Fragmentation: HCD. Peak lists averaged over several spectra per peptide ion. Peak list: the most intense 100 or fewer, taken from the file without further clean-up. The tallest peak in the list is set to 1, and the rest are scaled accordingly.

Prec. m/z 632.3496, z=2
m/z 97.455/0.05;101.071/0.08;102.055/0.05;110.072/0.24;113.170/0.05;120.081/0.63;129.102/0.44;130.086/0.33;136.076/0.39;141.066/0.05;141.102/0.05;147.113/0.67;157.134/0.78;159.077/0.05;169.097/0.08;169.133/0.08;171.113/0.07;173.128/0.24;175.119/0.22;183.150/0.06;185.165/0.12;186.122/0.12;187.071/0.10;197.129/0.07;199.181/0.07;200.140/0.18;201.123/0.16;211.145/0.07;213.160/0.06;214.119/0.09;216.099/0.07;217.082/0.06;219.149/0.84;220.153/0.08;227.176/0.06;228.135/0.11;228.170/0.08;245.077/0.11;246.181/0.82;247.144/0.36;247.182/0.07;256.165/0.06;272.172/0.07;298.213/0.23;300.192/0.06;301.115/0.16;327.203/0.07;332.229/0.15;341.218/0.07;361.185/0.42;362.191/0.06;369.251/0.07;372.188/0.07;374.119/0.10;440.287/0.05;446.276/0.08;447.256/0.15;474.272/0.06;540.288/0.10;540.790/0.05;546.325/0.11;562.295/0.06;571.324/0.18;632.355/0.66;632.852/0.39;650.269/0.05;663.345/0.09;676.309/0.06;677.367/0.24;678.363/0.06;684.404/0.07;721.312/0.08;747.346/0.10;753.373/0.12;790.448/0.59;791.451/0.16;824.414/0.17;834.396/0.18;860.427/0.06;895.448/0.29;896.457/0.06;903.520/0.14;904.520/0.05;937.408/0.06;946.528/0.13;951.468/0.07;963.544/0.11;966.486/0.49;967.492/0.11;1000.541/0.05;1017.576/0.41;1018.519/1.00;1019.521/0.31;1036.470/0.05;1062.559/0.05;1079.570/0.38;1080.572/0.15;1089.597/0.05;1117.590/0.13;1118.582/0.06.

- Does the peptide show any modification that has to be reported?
  Yes, the peptide has a sodium ion in place of a proton on D11.

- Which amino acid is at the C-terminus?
  Lysine, written K.

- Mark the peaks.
  147.113,y1 +K
246.181,y2 +V
753.373,y7
824.414,y8 +A
895.448,y9 +A
966.486,y10 +A
1079.570,y11 +L
540.288,y11++
298.213,b3 +AIL
369.251,b4 +A
440.287,b5 +A
1018.519,b11
1117.590,b12 +V
129.102,y1-H2O
130.086,y1-NH3
228.170,y2-H2O
157.134,a2
1089.597,a12
632.355,parent++
214.119,int AAA
256.165,int LAA
327.203,int LAAA
102.055,E immonium
247.182,y2 M+1
540.790,y11++ M+1
632.852,parent++ M+1
896.457,y9 M+1
967.492,y10 M+1
1019.521,b11 M+1
1080.572,y11 M+1
1118.582,b12 M+1

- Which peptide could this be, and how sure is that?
  AILAAAGIAEDVK, carrying a sodium ion in place of a proton (+21.982 Da) at an undetermined site - high

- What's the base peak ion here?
  The ion b11 accounts for m/z 1018.519: the first 11 residues (AILAAAGIAED), charge 1+.

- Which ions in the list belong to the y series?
  y1, y2, y7, y8, y9, y10 and y11.

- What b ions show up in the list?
  b3, b4, b5, b11 and b12.